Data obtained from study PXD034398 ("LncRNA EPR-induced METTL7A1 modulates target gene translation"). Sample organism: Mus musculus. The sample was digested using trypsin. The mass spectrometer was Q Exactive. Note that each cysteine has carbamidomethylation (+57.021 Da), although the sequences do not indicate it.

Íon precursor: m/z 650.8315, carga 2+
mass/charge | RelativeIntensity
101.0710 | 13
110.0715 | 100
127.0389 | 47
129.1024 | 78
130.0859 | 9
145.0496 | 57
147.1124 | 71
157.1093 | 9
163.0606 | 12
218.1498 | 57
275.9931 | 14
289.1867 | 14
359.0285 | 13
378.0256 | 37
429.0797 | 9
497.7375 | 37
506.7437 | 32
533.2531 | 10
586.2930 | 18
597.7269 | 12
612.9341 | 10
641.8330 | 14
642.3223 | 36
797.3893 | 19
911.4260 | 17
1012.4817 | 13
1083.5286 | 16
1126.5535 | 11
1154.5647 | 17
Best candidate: RPSASSPNNTAAK - 99%
Mods: none
Chemical formula: C52H89N19O20
Calculated mass: 1299.6531 Da
Matched intensity: 58%
Bond coverage: 6 of 12
Source protein: Lysine-specific demethylase PHF2 (Phf2, Q9WTU0)
Position in protein: 1055-1067
Organism: Mus musculus
Measured neutral mass: 1299.648 Da
Order not shown by the fragments: R1-S6, P7-N8
Labelled peaks:
129.1024 y1-H2O
130.0859 y1-NH3
147.1124 y1
218.1498 y2
289.1867 y3
497.7375 b10-H2O^2
506.7437 b10^2
533.2531 b11-H2O^2
586.2930 b6
641.8330 prec-H2O^2
642.3223 prec-NH3^2
797.3893 b8
911.4260 b9
1012.4817 b10
1083.5286 b11
1126.5535 y12-H2O
1154.5647 b12